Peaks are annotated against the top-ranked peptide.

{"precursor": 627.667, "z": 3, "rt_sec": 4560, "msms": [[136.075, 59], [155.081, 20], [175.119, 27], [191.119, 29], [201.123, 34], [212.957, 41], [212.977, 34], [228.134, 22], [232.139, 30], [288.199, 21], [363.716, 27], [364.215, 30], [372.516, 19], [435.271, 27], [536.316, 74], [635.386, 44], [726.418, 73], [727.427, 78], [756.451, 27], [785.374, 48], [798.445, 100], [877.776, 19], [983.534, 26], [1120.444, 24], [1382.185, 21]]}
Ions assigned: 175.119 (y1) | 288.199 (y2) | 435.271 (y3) | 536.316 (y4) | 635.386 (y5) | 798.445 (y6) | 983.534 (y8) | 228.134 (b2) | 785.374 (b7) | 201.123 (int VT) | 136.075 (imm(Y))
Match: QVVQQSDLGQYVTFLR, high
PTMs: none
Calculated mass: 1879.9792 Da
Cleavages seen: 9 of 15
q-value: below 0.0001
Neutral mass: 1879.979 Da

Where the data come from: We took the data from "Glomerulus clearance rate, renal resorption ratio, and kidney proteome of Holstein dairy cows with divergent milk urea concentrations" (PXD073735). organism=Bos taurus. Conditions of this sample: strain: German Holstein; material: kidney cortex and medulla; medium: total mixed ration, 15% crude protein. The enzyme used for digestion was trypsin. Measurements were performed with Q Exactive HF as the instrument.